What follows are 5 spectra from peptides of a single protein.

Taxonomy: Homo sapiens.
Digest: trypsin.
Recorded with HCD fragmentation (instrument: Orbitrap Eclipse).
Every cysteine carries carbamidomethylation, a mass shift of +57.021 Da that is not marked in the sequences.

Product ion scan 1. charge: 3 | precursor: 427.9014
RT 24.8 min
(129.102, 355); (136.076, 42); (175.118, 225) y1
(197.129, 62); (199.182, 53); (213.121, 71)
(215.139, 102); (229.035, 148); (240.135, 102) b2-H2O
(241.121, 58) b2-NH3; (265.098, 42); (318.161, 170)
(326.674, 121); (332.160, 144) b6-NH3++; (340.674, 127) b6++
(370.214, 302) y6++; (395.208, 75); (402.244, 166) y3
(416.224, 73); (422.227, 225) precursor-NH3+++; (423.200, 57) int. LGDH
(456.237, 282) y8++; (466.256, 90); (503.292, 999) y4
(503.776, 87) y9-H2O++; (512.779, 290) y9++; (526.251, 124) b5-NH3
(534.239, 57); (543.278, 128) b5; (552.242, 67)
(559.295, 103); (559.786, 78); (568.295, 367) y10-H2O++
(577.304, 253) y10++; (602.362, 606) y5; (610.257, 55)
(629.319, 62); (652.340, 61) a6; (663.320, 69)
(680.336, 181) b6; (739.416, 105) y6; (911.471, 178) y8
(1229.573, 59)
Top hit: KELGDHVTNLR, confident, 99%

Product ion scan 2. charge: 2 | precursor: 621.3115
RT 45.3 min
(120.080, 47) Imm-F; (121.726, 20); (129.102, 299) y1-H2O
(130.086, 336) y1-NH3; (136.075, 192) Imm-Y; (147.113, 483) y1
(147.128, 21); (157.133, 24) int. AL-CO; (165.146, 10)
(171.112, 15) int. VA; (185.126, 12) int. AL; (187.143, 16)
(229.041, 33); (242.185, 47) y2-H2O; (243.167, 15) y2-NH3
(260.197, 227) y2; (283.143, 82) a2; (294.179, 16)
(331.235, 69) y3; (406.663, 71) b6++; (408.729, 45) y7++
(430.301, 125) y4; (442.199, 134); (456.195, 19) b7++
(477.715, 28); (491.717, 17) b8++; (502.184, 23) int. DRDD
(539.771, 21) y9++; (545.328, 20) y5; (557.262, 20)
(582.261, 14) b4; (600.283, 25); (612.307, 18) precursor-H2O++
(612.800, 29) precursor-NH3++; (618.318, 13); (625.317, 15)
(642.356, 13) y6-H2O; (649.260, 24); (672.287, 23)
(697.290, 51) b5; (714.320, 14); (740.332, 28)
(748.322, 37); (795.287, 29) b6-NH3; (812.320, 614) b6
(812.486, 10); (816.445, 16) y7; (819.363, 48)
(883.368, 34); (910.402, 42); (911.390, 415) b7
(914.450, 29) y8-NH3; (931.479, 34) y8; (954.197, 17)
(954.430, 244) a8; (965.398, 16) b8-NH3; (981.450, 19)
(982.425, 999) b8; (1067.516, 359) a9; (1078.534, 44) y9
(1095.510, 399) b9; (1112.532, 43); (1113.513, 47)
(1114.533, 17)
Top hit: YFDRDDVALK, confident, 99%

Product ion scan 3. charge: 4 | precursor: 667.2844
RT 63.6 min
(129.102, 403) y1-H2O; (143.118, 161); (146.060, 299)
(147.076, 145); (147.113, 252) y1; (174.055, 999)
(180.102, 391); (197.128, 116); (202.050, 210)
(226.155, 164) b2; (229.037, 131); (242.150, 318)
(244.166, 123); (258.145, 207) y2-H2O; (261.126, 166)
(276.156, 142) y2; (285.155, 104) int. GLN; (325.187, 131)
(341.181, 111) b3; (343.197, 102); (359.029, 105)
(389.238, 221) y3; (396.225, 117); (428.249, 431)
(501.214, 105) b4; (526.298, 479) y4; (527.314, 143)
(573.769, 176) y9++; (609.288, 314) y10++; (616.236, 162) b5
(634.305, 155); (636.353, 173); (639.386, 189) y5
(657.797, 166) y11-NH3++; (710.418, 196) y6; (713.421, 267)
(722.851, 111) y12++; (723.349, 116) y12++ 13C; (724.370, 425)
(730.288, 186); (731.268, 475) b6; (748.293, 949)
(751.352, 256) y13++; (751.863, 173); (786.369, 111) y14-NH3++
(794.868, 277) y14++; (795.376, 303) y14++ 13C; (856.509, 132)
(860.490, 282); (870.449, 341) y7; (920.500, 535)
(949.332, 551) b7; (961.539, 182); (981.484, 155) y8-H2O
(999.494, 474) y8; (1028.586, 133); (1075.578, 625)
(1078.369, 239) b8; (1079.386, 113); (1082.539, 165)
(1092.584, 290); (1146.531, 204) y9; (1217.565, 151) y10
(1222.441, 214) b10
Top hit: KPDCDDW(+31.99)ESGLNAM(+15.99)ECALHLEK, fairly confident, 90%

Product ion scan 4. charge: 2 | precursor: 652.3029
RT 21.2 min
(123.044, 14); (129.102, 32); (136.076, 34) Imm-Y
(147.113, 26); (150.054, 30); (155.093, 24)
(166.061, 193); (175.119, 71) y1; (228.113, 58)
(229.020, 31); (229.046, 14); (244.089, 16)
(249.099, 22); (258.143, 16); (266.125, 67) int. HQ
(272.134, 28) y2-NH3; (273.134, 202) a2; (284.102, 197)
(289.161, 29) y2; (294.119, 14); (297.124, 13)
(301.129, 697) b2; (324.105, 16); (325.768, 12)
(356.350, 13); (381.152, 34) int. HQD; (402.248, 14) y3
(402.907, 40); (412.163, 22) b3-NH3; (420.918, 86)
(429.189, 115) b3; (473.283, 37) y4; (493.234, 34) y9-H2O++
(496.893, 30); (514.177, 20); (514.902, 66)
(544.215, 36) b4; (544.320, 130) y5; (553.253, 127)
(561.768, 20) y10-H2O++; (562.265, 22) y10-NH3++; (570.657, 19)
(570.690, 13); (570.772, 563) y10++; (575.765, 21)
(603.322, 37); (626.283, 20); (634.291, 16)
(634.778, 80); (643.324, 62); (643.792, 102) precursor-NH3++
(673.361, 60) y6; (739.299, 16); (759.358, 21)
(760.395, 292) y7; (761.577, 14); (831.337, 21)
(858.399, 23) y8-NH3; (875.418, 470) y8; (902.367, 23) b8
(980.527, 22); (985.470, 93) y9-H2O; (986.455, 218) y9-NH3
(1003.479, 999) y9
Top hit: YHQDSEAAINR, confident, 99%

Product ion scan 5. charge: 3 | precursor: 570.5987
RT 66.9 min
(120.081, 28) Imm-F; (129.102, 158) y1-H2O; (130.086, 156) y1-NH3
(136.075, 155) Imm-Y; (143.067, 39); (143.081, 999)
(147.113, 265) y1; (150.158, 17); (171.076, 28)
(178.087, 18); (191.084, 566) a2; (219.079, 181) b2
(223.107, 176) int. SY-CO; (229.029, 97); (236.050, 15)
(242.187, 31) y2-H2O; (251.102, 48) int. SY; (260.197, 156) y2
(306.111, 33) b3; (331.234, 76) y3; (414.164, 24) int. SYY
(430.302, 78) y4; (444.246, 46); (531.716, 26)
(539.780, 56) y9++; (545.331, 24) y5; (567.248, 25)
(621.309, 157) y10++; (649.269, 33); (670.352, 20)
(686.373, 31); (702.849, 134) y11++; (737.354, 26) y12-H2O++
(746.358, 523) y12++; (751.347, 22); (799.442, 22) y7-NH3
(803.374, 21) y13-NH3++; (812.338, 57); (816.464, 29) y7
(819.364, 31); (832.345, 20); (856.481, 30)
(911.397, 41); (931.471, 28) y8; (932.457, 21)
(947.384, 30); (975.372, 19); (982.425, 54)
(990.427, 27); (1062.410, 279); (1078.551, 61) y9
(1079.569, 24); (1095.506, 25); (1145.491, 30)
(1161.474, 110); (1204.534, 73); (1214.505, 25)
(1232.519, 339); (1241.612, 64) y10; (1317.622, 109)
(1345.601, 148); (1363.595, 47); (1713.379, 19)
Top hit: SMSYYFDRDDVALK, confident, 99%

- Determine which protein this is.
  Ferritin heavy chain (FTH1, P02794).

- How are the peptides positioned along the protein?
  YHQDSEAAINR (13-23), SMSYYFDRDDVALK (37-50), YFDRDDVALK (41-50), KPDCDDWESGLNAMECALHLEK (88-109), KELGDHVTNLR (147-157).

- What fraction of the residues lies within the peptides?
  They cover 58 of 183 residues (32%).